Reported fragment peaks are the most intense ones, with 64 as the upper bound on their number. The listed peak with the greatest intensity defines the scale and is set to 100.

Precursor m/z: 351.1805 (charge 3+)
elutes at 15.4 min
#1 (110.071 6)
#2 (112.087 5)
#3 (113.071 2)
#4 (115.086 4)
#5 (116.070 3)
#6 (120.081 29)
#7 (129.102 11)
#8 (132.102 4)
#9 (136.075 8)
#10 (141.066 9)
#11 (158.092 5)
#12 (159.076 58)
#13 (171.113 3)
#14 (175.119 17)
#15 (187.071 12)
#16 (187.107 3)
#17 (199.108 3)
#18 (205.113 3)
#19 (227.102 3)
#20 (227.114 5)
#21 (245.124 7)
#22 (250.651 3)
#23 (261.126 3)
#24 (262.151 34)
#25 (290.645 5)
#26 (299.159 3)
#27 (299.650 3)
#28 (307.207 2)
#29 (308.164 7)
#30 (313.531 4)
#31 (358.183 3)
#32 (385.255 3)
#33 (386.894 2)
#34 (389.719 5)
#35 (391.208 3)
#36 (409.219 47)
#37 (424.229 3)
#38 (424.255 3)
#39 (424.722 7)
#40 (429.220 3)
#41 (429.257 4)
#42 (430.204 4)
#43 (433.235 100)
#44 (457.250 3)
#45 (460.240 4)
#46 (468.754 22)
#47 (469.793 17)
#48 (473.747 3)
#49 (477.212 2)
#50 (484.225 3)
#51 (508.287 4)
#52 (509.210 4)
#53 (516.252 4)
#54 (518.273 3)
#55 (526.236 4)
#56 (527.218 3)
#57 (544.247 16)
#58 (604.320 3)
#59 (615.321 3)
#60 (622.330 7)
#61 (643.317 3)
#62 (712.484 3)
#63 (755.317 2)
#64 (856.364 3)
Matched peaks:
175.119,y1 +R
262.151,y2 +S
409.219,y3 +F
205.113,y3^2
508.287,y4 +V
622.330,y5 +N
389.719,y6^2 +R
433.235,y7^2 +S
468.754,y8^2 +A
187.071,b2 +DA
430.204,b4 +SR
544.247,b5 +N
643.317,b6 +V
158.092,y1-17
245.124,y2-17
391.208,y3-18
604.320,y5-18
424.229,y7-18^2
424.722,y7-17^2
460.240,y8-17^2
526.236,b5-18
527.218,b5-17
159.076,a2
516.252,a5
615.321,a6
358.183,internal SRN
429.220,internal ASRN
457.250,internal SRNV
112.087,immonium R-17
120.081,immonium F
Proposed sequence: DASRNVFSR
Confidence: 0.99
Elemental formula: C43H70N16O15; Precursor error: -0.9 ppm; Cleavages seen: 8 of 8; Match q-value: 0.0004; Source protein: Capping protein, Arp2/3 and myosin-I linker protein 2 (CARMIL2, Q6F5E8); Position in protein: 436-444; Species: Homo sapiens; Order not shown by the fragments: none

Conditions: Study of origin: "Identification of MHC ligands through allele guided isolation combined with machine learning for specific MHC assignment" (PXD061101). The sample was obtained from Homo sapiens. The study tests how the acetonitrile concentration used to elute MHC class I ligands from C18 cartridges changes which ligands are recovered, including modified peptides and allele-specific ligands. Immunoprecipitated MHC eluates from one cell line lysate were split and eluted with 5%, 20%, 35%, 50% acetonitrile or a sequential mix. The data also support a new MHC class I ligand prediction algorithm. Sample details: strain: LP-1; material: cell line MHC class I immunopeptides; extract: 50% acetonitrile C18 elution. These are peptides measured without any protease digest. Spectra were recorded on Q Exactive using HCD fragmentation.